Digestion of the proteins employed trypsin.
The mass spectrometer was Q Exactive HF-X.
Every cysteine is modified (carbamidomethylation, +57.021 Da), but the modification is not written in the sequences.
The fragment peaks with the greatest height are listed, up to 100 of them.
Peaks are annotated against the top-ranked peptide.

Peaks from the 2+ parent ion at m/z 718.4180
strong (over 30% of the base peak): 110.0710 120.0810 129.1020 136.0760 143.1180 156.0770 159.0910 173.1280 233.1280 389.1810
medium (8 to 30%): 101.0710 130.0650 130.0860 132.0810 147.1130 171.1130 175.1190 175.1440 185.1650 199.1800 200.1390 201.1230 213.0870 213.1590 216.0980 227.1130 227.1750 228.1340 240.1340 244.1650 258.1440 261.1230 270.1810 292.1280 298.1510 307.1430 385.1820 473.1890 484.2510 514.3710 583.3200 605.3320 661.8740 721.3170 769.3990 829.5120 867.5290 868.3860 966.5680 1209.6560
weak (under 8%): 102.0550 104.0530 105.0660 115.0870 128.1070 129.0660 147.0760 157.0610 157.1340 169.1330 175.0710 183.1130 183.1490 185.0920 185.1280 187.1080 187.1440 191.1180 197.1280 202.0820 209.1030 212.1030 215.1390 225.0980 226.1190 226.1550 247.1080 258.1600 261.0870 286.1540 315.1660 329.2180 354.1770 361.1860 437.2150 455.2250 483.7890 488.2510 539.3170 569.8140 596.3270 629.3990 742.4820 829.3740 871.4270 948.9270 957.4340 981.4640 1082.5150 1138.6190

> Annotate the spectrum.
m/z 175.1190: y1
m/z 514.3710: y4
m/z 629.3990: y5
m/z 742.4820: y6
m/z 829.5120: y7
m/z 966.5680: y8
m/z 483.7890: y8++
m/z 1138.6190: y10
m/z 569.8140: y10++
m/z 1209.6560: y11
m/z 605.3320: y11++
m/z 661.8740: y12++
m/z 227.1750: b2
m/z 596.3270: y11-H2O++
m/z 199.1800: a2
m/z 110.0710: immonium H

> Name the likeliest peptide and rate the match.
LLAGDHSIDLLLR (confidence 99%)

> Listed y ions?
y1, y4, y5, y6, y7, y8, y10, y11 and y12.